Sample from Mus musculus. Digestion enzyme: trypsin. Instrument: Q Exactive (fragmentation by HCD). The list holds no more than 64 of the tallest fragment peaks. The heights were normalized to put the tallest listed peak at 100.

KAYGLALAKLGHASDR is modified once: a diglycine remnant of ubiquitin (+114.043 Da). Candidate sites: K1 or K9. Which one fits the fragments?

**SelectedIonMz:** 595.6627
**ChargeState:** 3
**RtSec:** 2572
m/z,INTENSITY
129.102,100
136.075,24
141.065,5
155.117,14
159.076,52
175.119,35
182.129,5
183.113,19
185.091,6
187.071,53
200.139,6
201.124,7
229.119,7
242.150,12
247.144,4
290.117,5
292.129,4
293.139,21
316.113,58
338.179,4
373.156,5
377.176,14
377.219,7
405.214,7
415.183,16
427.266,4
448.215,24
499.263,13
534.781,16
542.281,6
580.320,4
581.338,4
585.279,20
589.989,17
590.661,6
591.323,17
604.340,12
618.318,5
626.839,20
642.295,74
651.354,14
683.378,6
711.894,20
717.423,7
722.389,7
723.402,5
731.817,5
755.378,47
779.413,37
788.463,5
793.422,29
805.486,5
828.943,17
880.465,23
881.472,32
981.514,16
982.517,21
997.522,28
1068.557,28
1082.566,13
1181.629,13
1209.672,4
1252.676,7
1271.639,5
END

The modification is on K9: KAYGLALAK[GG]LGHASDR. Ion evidence (y(14)++ at 793.422, y(8)+ at 997.522 and y(9)+ at 1068.557) fits K9, not K1.

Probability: 99%
Labelled peaks: 136.075 [immonium Y] | 141.065 [internal-AS-H2O] | 159.076 [internal-AS] | 175.119 [y(1)+] | 182.129 [b(2)-H2O+] | 183.113 [b(2)-NH3+] | 200.139 [b(2)+] | 242.150 [internal-GLA] | 292.129 [internal-AYG] | 293.139 [y(5)++] | 377.176 [y(3)+] | 405.214 [internal-AYGL] | 427.266 [internal-LAK[GG]] | 448.215 [y(4)+] | 499.263 [y(8)++] | 534.781 [y(9)++] | 585.279 [y(5)+] | 589.989 [parent-NH3+++] | 591.323 [y(10)++] | 604.340 [b(6)+] | 618.318 [y(11)-NH3++] | 626.839 [y(11)++] | 642.295 [y(6)+] | 683.378 [y(12)++] | 711.894 [y(13)++] | 717.423 [b(7)+] | 755.378 [y(7)+] | 788.463 [b(8)+] | 793.422 [y(14)++] | 828.943 [y(15)++] | 997.522 [y(8)+] | 1068.557 [y(9)+] | 1181.629 [y(10)+] | 1252.676 [y(11)+]